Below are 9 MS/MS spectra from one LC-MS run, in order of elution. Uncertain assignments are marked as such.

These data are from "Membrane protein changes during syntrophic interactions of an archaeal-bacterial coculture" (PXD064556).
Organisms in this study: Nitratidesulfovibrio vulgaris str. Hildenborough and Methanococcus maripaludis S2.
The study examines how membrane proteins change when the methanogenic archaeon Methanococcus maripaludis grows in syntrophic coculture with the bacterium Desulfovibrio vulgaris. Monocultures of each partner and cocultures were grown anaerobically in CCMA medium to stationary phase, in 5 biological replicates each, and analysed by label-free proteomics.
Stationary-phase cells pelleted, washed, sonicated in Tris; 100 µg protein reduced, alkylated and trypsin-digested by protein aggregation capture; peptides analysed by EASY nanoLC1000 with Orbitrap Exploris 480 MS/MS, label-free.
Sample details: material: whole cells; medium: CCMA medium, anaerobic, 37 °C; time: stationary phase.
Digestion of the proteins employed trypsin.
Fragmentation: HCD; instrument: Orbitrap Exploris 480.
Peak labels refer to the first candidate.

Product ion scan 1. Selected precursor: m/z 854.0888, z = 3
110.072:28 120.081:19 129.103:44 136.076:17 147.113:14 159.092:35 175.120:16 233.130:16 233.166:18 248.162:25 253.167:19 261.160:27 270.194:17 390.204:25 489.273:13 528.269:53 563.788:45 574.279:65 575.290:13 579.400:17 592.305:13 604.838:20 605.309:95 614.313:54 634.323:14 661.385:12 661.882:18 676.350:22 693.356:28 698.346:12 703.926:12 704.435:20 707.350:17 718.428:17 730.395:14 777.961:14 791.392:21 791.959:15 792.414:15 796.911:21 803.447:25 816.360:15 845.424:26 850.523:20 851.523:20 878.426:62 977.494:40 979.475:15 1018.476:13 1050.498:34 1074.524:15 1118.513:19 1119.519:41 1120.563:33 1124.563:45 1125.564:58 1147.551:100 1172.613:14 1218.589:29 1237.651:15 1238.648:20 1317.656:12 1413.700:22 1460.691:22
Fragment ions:
| m/z | ion |
|---|---|
| 1147.551 | y10 |
| 605.309 | b11-H2O++ |
| 574.279 | y10++ |
| 614.313 | b11++ |
| 528.269 | b9++ |
| 563.788 | b10++ |
| 129.103 | y1-H2O |
| 159.092 | immonium W |
| 1050.498 | y9 |
| 693.356 | y6 |
| 110.072 | immonium H |
| 261.160 | y2 |
| 803.447 | b7 |
| 1413.700 | b12 |
| 120.081 | immonium F |
| 707.350 | b12++ |
| 147.113 | y1 |
| 698.346 | b12-H2O++ |
First choice: ERTVVFAHDATWPPMEFVDANK
Assignment confidence: 90%
Share of listed intensity explained: 42%
Taxon: Nitratidesulfovibrio vulgaris
Neutral mass: 2559.245 Da
Order not fixed by the main ion series: E1-A7, H8-D9, P14-E16, F17-A20

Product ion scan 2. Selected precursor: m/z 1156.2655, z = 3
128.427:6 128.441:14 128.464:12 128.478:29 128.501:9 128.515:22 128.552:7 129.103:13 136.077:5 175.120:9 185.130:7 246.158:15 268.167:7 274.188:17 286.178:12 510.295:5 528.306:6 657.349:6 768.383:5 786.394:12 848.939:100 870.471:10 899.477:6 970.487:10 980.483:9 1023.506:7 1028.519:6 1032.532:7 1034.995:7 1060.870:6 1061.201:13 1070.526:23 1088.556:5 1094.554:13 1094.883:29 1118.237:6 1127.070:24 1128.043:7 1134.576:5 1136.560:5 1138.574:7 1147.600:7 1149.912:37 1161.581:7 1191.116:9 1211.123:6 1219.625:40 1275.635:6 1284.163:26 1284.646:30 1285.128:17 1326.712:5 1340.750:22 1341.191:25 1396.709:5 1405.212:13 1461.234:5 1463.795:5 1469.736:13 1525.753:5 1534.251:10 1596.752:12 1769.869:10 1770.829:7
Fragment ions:
| m/z | ion |
|---|---|
| 848.939 | y15++ |
| 1219.625 | y22++ |
| 1149.912 | parent-H2O+++ |
| 1094.883 | y29+++ iso1 |
| 1127.070 | y20++ |
| 1070.526 | y19++ |
| 246.158 | y2 |
| 1405.212 | y25++ |
| 1061.201 | y28+++ iso1 |
| 1469.736 | y26++ |
| 1094.554 | y29+++ |
| 786.394 | b7 |
| 286.178 | b3 |
| 970.487 | y17++ |
| 1534.251 | y27++ |
| 175.120 | y1 |
| 1191.116 | y21++ |
| 1023.506 | b18-NH3++ |
| 1032.532 | y10 |
| 268.167 | b3-H2O |
| 1034.995 | y18++ |
| 1161.581 | y11 |
| 185.130 | b2 |
| 528.306 | b5 |
| 899.477 | b8 |
| 1028.519 | b9 |
| 1060.870 | y28+++ |
| 1211.123 | y22-NH3++ |
| 1275.635 | y23-NH3++ |
| 657.349 | b6 |
| 768.383 | b7-H2O |
| 1525.753 | y27-NH3++ |
| 1396.709 | y25-NH3++ |
| 1461.234 | y26-NH3++ |
| 1326.712 | b12 |
| 510.295 | b5-H2O |
First choice: LATLEEELEGKIAEQDHRLEEVSGLTAEEAR via the M+1 peak
Assignment confidence: 99%
Share of listed intensity explained: 59%
Taxon: Nitratidesulfovibrio vulgaris
Neutral mass: 3465.775 Da (M+1 peak)
Order not fixed by the main ion series: L1-A2, Q15-D16, H17-E20, V22-E29

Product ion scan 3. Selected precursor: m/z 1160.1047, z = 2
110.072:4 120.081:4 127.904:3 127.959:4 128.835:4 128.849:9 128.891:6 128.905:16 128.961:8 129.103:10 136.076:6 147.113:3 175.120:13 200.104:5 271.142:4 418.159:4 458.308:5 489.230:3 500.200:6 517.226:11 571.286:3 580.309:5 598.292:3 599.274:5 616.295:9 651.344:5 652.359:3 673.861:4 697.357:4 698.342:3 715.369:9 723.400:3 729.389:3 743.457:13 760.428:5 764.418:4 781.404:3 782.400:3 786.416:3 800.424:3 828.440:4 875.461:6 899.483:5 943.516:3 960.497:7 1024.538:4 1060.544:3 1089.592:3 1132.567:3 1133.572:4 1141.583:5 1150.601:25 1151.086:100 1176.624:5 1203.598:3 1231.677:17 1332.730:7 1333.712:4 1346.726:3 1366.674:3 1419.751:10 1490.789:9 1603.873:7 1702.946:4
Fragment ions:
| m/z | ion |
|---|---|
| 1151.086 | parent-NH3++ |
| 1150.601 | parent-H2O++ |
| 175.120 | y1 |
| 743.457 | y6 |
| 960.497 | y17++ |
| 200.104 | b2 |
| 458.308 | y4 |
| 120.081 | immonium F |
| 1024.538 | y18++ |
| 271.142 | b3 |
| 782.400 | b7 iso1 |
| 781.404 | b7 |
First choice: QAAQPWVMSVAGSFDREAVLR via the M+1 peak
Assignment confidence: 70%
Other possibilities: none of these, probability 30%
Neutral mass: 2318.195 Da (M+1 peak)

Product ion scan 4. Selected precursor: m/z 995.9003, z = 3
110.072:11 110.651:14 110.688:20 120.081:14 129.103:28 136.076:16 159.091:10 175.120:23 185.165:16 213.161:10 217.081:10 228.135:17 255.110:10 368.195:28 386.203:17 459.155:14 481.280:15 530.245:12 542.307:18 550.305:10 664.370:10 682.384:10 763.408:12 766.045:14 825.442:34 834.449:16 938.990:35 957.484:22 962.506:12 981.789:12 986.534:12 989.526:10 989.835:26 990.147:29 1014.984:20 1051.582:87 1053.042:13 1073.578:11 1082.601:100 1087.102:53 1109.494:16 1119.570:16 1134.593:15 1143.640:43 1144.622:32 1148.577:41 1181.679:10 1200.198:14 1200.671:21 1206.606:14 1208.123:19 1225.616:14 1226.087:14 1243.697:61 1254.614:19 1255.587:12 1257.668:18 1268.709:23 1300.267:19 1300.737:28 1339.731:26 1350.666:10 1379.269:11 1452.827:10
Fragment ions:
| m/z | ion |
|---|---|
| 1082.601 | y10 |
| 1051.582 | y20++ |
| 1243.697 | y24++ |
| 1087.102 | y21++ |
| 1143.640 | y22++ |
| 368.195 | b4-H2O |
| 1339.731 | y13 |
| 175.120 | y1 |
| 1268.709 | y12 |
| 386.203 | b4 |
| 228.135 | b2 |
| 481.280 | b5-H2O |
| 1200.198 | y23++ |
| 110.072 | immonium H |
| 1379.269 | y27++ |
| 1181.679 | y11 |
| 682.384 | b7-NH3 |
| 1452.827 | y14 |
First choice: LNGTISLLAPQSLSHLASVPAENIALAQR via the M+1 peak
Assignment confidence: 90%
Share of listed intensity explained: 41%
Taxon: Nitratidesulfovibrio vulgaris
Neutral mass: 2984.679 Da (M+1 peak)
Order not fixed by the main ion series: L1-N2, G3-T4, P10-H15, P20-Q28

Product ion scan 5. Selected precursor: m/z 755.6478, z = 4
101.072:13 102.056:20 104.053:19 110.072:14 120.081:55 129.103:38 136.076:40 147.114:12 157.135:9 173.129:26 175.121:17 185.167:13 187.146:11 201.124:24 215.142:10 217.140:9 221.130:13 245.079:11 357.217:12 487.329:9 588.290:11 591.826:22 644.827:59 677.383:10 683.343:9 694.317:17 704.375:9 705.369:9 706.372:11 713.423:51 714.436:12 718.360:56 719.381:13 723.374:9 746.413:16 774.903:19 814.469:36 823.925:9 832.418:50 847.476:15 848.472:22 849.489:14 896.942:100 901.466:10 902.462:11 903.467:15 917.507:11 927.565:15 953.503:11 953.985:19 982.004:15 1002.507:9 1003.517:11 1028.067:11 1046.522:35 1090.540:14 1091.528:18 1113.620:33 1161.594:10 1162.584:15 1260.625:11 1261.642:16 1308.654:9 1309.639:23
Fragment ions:
| m/z | ion |
|---|---|
| 896.942 | b16++ |
| 644.827 | b12++ |
| 718.360 | b13++ |
| 120.081 | immonium F |
| 713.423 | y6 |
| 832.418 | b15++ |
| 129.103 | y1-H2O |
| 814.469 | y7 |
| 1046.522 | b19++ |
| 1113.620 | y10 |
| 102.056 | immonium E |
| 774.903 | b14++ |
| 927.565 | y8 |
| 982.004 | b18++ |
| 101.072 | immonium Q |
| 147.114 | y1 |
| 357.217 | y6++ |
| 953.503 | b17++ |
| 245.079 | int DE |
| 588.290 | b11++ |
| 187.146 | int TL-CO |
| 215.142 | int TL |
| 487.329 | y4 |
First choice: RGRFEQADGGTLFLDEIGELTPELQVK via the M+1 peak
Assignment confidence: 99%
Share of listed intensity explained: 54%
Taxon: Nitratidesulfovibrio vulgaris
Neutral mass: 3018.562 Da (M+1 peak)
Order not fixed by the main ion series: R1-T11, P22-E23, L24-V26

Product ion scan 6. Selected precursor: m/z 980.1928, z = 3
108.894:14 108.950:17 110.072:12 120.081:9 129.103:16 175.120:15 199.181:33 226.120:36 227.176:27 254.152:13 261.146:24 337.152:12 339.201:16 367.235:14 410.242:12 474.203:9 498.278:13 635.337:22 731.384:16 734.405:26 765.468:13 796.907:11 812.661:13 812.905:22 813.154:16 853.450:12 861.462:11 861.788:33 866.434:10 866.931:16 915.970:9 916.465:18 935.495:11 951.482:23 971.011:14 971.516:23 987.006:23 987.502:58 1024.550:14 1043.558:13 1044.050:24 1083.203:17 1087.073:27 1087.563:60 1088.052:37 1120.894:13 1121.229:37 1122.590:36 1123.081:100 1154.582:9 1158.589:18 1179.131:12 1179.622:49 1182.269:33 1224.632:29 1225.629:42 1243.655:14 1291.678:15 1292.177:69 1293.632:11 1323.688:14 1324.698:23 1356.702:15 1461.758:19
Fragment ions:
| m/z | ion |
|---|---|
| 1123.081 | y22++ |
| 1292.177 | y25++ |
| 1087.563 | y21++ |
| 987.502 | y19++ |
| 1179.622 | y23++ |
| 199.181 | a2 |
| 861.788 | y25+++ |
| 227.176 | b2 |
| 1044.050 | y20++ |
| 916.465 | y17++ |
| 866.931 | y16++ |
| 1356.702 | y26++ |
| 175.120 | y1 |
| 1243.655 | y24++ |
| 765.468 | b7 |
First choice: LIEPQIASLAAVN[+0.9840]ATGQDMAELRDALAR
Assignment confidence: 35%
Other possibilities: LIEPQ[+0.9840]IASLAAVNATGQDMAELRDALAR, probability 25%; LIEPQIASLAAVNATGQDMAELRDALAR via the M+1 peak, probability 15%; LIEPQIASLAAVNATGQ[+0.9840]DMAELRDALAR, probability 15%
Taxon: Nitratidesulfovibrio vulgaris
Neutral mass: 2937.557 Da

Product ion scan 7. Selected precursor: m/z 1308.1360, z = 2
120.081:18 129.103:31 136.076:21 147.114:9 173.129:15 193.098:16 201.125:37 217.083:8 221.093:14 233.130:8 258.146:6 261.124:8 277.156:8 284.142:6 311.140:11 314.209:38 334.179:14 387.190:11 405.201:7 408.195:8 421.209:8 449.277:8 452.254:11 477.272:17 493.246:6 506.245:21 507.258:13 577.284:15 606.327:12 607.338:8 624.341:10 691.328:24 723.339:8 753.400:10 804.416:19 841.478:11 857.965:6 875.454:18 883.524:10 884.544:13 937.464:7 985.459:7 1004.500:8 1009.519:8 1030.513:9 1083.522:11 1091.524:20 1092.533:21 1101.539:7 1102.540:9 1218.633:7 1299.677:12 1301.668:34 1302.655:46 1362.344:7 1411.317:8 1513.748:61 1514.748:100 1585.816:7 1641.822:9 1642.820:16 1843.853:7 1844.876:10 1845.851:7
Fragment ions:
| m/z | ion |
|---|---|
| 1514.748 | y14 iso1 |
| 1513.748 | y14 |
| 314.209 | b3 |
| 201.125 | b2 |
| 1301.668 | y12 |
| 129.103 | y1-H2O |
| 691.328 | y6 |
| 1092.533 | y10 iso1 |
| 506.245 | y4 |
| 136.076 | immonium Y |
| 1091.524 | y10 |
| 804.416 | y7 |
| 875.454 | y8 |
| 120.081 | immonium F |
| 477.272 | b4 |
| 1642.820 | y16 iso1 |
| 577.284 | y5 |
| 173.129 | a2 |
| 606.327 | b5-H2O |
| 1083.522 | b10-H2O |
| 387.190 | y3-H2O |
| 311.140 | int YF |
| 624.341 | b5 |
| 753.400 | b6-H2O |
| 1030.513 | b9 |
| 1102.540 | b10 iso1 |
| 1641.822 | y16 |
| 147.114 | y1 |
| 1004.500 | y9 |
| 217.083 | int SE |
| 449.277 | a4 |
| 277.156 | int LY |
| 405.201 | y3 |
| 1101.539 | b10 |
| 1843.853 | y18 |
| 258.146 | y2-H2O |
First choice: TVLYFFSDGAPDPISEALNATEEK via the M+1 peak
Assignment confidence: 99%
Share of listed intensity explained: 70%
Taxon: Nitratidesulfovibrio vulgaris
Neutral mass: 2614.257 Da (M+1 peak)
Order not fixed by the main ion series: T1-V2, S7-D8, P11-D12, P13-I14

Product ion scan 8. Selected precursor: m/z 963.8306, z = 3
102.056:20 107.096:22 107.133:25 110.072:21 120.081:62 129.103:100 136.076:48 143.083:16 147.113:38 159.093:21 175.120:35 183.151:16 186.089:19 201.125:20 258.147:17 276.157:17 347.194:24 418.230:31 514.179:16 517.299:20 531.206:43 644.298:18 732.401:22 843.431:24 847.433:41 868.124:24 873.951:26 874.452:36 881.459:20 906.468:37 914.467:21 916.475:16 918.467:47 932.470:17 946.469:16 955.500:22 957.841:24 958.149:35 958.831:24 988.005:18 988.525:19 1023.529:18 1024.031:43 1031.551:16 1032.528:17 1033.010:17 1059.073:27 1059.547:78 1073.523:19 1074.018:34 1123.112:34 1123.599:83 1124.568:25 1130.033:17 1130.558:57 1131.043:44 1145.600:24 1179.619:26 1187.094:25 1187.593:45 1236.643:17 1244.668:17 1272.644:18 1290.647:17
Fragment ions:
| m/z | ion |
|---|---|
| 129.103 | y1-H2O |
| 1024.031 | y19++ iso1 |
| 531.206 | b5 |
| 147.113 | y1 |
| 874.452 | y16++ iso1 |
| 418.230 | y4 |
| 1179.619 | y22++ |
| 873.951 | y16++ |
| 1124.568 | b11-H2O |
| 347.194 | y3 |
| 843.431 | b8 |
| 914.467 | b9 |
| 102.056 | immonium E |
| 517.299 | y5 |
| 988.005 | y18++ |
| 1023.529 | y19++ |
| 644.298 | b6 |
| 276.157 | y2 |
| 1130.033 | b21++ |
| 258.147 | y2-H2O |
| 514.179 | b5-NH3 |
First choice: TADNEIKAAIDAMRAQMADEIIVAAEK via the M+1 peak
Assignment confidence: 90%
Share of listed intensity explained: 32%
Taxon: Nitratidesulfovibrio vulgaris
Neutral mass: 2888.470 Da (M+1 peak)
Order not fixed by the main ion series: T1-E5, K7-A8, I10-D11, A12-I21

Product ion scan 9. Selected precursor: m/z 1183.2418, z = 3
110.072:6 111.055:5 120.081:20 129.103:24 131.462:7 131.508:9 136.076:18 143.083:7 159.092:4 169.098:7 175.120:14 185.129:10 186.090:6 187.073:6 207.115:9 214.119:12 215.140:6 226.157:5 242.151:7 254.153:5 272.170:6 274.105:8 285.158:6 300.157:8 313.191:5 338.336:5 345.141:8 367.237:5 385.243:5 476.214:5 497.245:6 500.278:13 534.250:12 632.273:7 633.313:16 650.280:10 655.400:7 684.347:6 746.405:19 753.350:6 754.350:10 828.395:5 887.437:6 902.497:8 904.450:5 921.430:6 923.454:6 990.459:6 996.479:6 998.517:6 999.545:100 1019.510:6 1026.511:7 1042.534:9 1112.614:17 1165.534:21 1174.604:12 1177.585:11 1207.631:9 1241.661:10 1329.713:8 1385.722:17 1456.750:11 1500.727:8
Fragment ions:
| m/z | ion |
|---|---|
| 999.545 | y9 |
| 120.081 | immonium F |
| 746.405 | y6 |
| 136.076 | immonium Y |
| 1385.722 | y13 |
| 1112.614 | y10 |
| 633.313 | y5 |
| 175.120 | y1 |
| 500.278 | y9++ |
| 534.250 | y4 |
| 214.119 | int VN |
| 1456.750 | y14 |
| 185.129 | int AI |
| 1241.661 | y11 |
| 650.280 | b7-H2O |
| 902.497 | y8 |
| 274.105 | int GSE |
| 345.141 | int AGSE |
| 921.430 | b10 |
| 1019.510 | y19++ |
| 990.459 | b11-H2O |
| 684.347 | y13-H2O++ |
| 476.214 | b5-H2O |
| 367.237 | int LPGV |
First choice: AFTSSSSPGVSLMQEAISYM[+15.9949]AGSELPGVIVNMNR via the M+1 peak
Assignment confidence: 60%
Other possibilities: AFTSSSSPGVSLM[+15.9949]QEAISYMAGSELPGVIVNMNR via the M+1 peak, probability 25%; none of these, probability 15%
Taxon: Nitratidesulfovibrio vulgaris
Neutral mass: 3546.704 Da (M+1 peak)